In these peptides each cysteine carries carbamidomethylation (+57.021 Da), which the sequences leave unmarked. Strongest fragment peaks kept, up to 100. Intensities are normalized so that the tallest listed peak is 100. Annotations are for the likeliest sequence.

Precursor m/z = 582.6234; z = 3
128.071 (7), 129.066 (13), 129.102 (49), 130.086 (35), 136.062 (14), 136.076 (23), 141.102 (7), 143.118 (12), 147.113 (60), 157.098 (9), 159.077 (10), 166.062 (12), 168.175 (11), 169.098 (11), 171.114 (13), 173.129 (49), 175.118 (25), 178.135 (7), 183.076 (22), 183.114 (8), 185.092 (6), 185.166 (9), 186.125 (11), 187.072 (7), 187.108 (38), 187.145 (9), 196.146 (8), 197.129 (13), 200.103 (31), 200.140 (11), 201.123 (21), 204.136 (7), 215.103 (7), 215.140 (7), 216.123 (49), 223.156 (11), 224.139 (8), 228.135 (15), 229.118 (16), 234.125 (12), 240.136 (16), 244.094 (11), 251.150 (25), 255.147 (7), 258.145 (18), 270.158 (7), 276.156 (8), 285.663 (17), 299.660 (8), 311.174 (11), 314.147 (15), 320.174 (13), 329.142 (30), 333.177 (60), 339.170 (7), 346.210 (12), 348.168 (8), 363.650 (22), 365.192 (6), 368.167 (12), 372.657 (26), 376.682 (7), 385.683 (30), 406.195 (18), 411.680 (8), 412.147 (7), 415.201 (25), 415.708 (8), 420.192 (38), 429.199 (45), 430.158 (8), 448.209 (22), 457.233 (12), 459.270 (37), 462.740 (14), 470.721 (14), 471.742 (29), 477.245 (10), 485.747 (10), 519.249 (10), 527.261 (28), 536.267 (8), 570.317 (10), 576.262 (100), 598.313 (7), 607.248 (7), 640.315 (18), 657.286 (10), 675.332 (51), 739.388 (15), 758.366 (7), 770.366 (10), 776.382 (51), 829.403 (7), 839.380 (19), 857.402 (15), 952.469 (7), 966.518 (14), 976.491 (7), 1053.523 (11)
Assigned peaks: y1 +K 147.113, y2 +E 276.156, y3 +G 333.177, y4 +D 448.209, y5 +A 519.249, y6 +G 576.262, y7 +V 675.332, y8 +T 776.382, y10 +SI 976.491, b2 +LH 251.150, b3 +D(-h2o) 348.168, b5 +LH 598.313, b5^2+ 299.660, b7 +GD 770.366, b7^2+ 385.683, b8 +S 857.402, b8^2+ 429.199, b9^2+ +I 485.747, b10^2+ +T 536.267, y1-H2O 129.102, y1-NH3 130.086, y2-H2O 258.145, y8-H2O 758.366, b7-H2O^2+ 376.682, b8-H2O 839.380, b8-H2O^2+ 420.192, b9-H2O 952.469, b10-H2O 1053.523, b10-H2O^2+ 527.261, a2 223.156, a3 320.174, a5 570.317, a8 829.403, GA internal 129.066, VG internal 157.098, AD-CO internal 159.077, SI-CO internal 173.129, SI-H2O internal 183.114, AD internal 187.072, IT-CO internal 187.145, IT-H2O internal 197.129, SI internal 201.123, IT internal 215.140, VGA internal 228.135, GAD internal 244.094
Proposed peptides:
1. LHD(-h2o)LHGDSITVGADGEK | highly likely
Modifications: dehydration on D3 | Chemical formula: C74H116N22O27 | Monoisotopic mass: 1744.8380 Da | Mass error: +5.9 ppm | Bond coverage: 13 of 16 | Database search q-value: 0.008 | Protein: Small ribosomal subunit protein eS1 (rps-3A, P48154) | Residues whose order the peaks leave open: L1-H2, L4-H5, G6-D7

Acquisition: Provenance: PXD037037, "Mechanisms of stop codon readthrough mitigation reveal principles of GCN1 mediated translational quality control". The study covers Caenorhabditis elegans and Homo sapiens. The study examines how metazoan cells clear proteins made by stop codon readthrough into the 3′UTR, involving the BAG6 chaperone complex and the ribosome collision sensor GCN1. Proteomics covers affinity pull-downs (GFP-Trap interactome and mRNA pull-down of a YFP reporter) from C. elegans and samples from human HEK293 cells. The enzyme used for digestion was trypsin. Spectra from Q Exactive HF, fragmentation method HCD.